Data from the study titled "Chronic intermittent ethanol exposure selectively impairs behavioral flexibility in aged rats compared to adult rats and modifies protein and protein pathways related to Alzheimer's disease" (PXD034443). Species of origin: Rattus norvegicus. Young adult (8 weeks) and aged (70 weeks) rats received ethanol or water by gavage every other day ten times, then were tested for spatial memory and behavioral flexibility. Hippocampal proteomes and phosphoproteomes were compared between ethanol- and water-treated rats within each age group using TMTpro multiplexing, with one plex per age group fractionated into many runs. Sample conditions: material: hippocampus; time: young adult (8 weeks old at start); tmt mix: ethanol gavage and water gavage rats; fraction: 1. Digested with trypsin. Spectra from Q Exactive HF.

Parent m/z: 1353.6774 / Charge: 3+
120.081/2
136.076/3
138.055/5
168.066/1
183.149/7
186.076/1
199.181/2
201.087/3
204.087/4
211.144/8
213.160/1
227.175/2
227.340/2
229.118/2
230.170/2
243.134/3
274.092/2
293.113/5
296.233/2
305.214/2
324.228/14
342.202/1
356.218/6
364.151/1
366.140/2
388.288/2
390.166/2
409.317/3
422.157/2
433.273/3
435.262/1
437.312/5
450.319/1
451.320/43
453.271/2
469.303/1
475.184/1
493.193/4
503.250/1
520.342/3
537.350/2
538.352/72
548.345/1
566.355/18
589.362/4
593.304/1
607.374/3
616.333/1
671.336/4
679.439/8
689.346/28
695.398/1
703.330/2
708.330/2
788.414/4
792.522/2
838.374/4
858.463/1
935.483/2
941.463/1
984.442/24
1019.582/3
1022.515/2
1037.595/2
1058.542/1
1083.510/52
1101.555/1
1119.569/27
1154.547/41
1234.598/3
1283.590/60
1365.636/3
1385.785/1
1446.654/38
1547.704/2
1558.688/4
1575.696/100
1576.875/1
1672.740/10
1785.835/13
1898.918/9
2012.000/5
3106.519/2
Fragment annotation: 451.320 [y1 +K[TMTpro]]; 538.352 [y2 +S]; 689.346 [y3 +C[Trioxidation]]; 788.414 [y4 +V]; 935.483 [y5 +F]; 1022.515 [y6 +S]; 1119.569 [y7 +P]; 1234.598 [y8 +D]; 1365.636 [y9 +M]; 433.273 [b1 +[TMTpro]-Q]; 593.304 [b2 +C[Carbamidomethyl]]; 708.330 [b3 +D]; 984.442 [b5 +EF]; 1083.510 [b6 +V]; 1154.547 [b7 +A]; 1283.590 [b8 +E]; 1446.654 [b9 +Y]; 1575.696 [b10 +E]; 1672.740 [b11 +P]; 1785.835 [b12 +L]; 1898.918 [b13 +L]; 2012.000 [b14 +L]; 520.342 [y2-H2O]; 671.336 [y3-H2O]; 503.250 [y6-NH3^2]; 1101.555 [y7-H2O]; 3106.519 [b24-H2O]; 1547.704 [a10]; 183.149 [int. PL-CO]; 199.181 [int. LL-CO]; 201.087 [int. AE]; 211.144 [int. PL]; 213.160 [int. LV]; 227.175 [int. LL]; 229.118 [int. VE]; 243.134 [int. LE]; 293.113 [int. EY]; 324.228 [int. PLL]; 342.202 [int. LVE]; 356.218 [int. LLE]; 364.151 [int. AEY]; 390.166 [int. YEP]; 422.157 [int. EYE]; 437.312 [int. PLLL]; 453.271 [int. EPLL]; 469.303 [int. LLLE]; 475.184 [int. EVMD]; 493.193 [int. AEYE]; 566.355 [int. PLLLE]; 679.439 [int. PLLLEI]; 120.081 [immonium F]; 136.076 [immonium Y]; 305.214 [cleaved tag]
Sequence: [TMTpro]-QC[Carbamidomethyl]DEFVAEYEPLLLEILVEVMDPSFVC[Trioxidation]SK[TMTpro] [strong, 90%]
Modifications: a TMTpro tag on the N-terminus, carbamidomethylation on C2, trioxidation on C27 and a TMTpro tag on K29
Elemental formula: C169[13C]14H286N34[15N]4O58S3
Explained intensity: 91%
Source protein: Prosaposin (Psap, P10960)
Protein positions: 480-508
Protein's organism: Rattus norvegicus
Neutral mass: 4058.010 Da